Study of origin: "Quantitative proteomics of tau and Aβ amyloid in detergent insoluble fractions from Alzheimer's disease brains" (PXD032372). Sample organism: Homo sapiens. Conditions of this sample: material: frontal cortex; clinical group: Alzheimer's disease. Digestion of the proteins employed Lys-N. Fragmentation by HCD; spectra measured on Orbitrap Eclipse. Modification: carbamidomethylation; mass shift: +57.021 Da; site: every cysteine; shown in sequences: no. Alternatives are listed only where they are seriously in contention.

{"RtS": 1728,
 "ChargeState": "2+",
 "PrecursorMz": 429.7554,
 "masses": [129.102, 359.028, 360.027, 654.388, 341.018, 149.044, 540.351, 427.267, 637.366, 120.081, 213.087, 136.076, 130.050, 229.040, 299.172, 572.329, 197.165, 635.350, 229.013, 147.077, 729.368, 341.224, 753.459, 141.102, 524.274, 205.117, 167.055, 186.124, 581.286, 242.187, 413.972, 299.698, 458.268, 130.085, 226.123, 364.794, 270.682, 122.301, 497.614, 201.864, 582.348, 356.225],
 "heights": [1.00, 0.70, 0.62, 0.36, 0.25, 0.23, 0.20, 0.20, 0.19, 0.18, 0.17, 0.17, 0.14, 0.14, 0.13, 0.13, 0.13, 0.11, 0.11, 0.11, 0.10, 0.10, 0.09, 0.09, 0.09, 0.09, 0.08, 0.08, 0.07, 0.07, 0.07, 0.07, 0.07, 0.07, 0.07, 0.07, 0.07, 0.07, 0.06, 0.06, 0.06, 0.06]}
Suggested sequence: KVQAINVS, probability 0.75; alternatively LGKQINVS, probability 0.25
More than one peptide fits the precursor and some of the fragments.
Assigned peaks for the first candidate: y2 205.117, b3 356.225, b4 427.267, b5 540.351, b5^2+ 270.682, b6 654.388, b7 753.459, b6-NH3 637.366